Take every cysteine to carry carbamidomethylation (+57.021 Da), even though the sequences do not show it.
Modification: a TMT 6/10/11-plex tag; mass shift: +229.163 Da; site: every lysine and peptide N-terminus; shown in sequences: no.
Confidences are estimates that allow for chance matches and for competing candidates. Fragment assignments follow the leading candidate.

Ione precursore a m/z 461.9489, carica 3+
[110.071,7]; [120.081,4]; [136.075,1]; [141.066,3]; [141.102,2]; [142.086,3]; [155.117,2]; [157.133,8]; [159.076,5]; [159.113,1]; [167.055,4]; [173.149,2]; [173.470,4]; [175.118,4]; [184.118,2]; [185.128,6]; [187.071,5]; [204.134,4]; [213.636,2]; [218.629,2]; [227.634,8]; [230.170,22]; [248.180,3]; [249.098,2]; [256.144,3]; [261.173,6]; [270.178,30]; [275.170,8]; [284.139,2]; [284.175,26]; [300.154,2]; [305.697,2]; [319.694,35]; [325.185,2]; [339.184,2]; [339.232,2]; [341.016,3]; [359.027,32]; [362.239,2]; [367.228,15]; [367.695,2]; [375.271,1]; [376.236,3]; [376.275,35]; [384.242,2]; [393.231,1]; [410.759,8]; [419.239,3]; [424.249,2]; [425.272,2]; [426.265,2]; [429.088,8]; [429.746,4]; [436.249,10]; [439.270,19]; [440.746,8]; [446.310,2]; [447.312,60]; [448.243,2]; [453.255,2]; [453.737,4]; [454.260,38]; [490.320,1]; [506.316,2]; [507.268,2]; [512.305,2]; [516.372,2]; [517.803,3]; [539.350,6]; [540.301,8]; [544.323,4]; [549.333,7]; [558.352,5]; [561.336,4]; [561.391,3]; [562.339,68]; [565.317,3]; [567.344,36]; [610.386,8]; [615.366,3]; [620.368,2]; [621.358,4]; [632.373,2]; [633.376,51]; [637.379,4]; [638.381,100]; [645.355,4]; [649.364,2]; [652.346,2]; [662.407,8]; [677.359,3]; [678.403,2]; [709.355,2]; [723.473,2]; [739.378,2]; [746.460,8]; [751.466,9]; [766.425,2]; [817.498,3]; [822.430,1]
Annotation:
immonium H 110.071
internal-LA-CO 157.133
internal-AD-CO 159.076
b1++ 184.118
internal-LA 185.128
internal-AD 187.071
b2-H2O++ 218.629
b2++ 227.634
cleaved tag 230.170
b3-H2O++ 275.170
b3++ 284.175
internal-LAD 300.154
b4++ 319.694
a1 339.232
b1 367.228
b5++ 376.236
y1 376.275
a2 426.265
b2-H2O 436.249
y2 447.312
b2 454.260
a3 539.350
y3-H2O 544.323
b3-H2O 549.333
y3 562.339
b3 567.344
a4 610.386
y4-H2O 615.366
b4-H2O 620.368
y4 633.376
b4 638.381
a5 723.473
y5 746.460
b5 751.466
y6 817.498
Peptide: HSLALADAK
Posterior probability: 0.99
Theoretical neutral mass: 1382.8287 Da
Cleavages seen: 8 of 8
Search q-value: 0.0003
Protein match: RNB domain-containing protein (CTHT_0027950, G0S7F4)
Organism: Chaetomium thermophilum
Neutral mass: 1382.825 Da
Order not fixed by the main ion series: none

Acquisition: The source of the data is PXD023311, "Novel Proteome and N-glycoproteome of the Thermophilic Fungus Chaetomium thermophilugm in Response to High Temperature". The sample comes from Thermochaetoides thermophila. Conditions of this sample: strain: CGMCC 3.17990; material: mycelium; medium: CCM medium; time: 3 days growth; temperature: 30, 50 and 55 °C mixed in one TMT set; fraction: 6. Cleaved with trypsin. How were the spectra acquired? On Q Exactive Plus, using HCD.